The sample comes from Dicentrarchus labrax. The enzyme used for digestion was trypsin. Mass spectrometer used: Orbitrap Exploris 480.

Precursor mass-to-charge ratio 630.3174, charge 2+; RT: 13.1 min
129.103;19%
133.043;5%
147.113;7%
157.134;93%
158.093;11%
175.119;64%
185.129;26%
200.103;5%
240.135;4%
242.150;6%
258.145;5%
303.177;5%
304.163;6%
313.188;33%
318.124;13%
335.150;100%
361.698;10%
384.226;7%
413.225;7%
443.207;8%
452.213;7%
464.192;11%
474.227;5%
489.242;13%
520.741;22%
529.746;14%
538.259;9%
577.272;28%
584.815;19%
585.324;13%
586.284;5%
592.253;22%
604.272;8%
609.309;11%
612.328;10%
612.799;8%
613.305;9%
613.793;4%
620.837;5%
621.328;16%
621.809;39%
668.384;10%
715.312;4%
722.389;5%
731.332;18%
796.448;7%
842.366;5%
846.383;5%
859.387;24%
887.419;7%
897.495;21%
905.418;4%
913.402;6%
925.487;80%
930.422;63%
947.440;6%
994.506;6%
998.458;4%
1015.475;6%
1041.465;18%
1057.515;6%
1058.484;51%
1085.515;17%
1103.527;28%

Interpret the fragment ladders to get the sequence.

For precursor m/z 630.3174 and charge 2+: neutral mass 1258.620 Da.

y ladder as read from the C-terminus, with water plus a proton (19.018) as the base:
y1 175.119: +156.101 = R
y2 335.150: +160.031 = C(+57.02)
y3 464.192: +129.042 = E
y4 592.253: +128.061 = Q
y? 947.440: +355.187 = a gap of unknown composition
What remains between the final y ion and the whole peptide (MH+)? 312.19 = perhaps R + R

Take a proton (1.007) as the start and read the b series from the N-terminus:
b2 185.129: +184.122 = a mass that would fit A + L/I
b3 313.188: +128.059 = Q
b4 384.226: +71.038 = A
b6 668.384: +284.158 = a mass that would fit Q + R
b7 796.448: +128.064 = Q
b8 925.487: +129.039 = E
b9 1085.515: +160.028 = C(+57.02)
Mass difference, last b ion to MH+ minus H2O: 156.10 = R

What the steps support is [184.122]QA[284.158]QEC[Carbamidomethyl]R; they leave the rest open.

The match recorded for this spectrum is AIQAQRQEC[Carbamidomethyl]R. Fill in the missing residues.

184.122 = AI (calculated 184.121)
284.158 = QR (calculated 284.160)
Calculated mass 1258.620 Da; observed 1258.620 Da.

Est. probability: 0.99
Ions assigned: 175.119 [y1], 335.150 [y2], 464.192 [y3], 592.253 [y4], 947.440 [y7], 474.227 [y7^2+], 538.259 [y8^2+], 185.129 [b2], 313.188 [b3], 384.226 [b4], 668.384 [b6], 796.448 [b7], 925.487 [b8], 1085.515 [b9], 158.093 [y1-NH3], 318.124 [y2-NH3], 731.332 [y5-NH3], 859.387 [y6-NH3], 930.422 [y7-NH3], 1058.484 [y8-NH3], 529.746 [y8-NH3^2+], 586.284 [y9-NH3^2+], 157.134 [a2], 897.495 [a8], 621.809 [precursor-NH3^2+], 200.103 [internal-QA], 242.150 [internal-IQ], 413.225 [internal-QRQ], 133.043 [imm. C(cam)]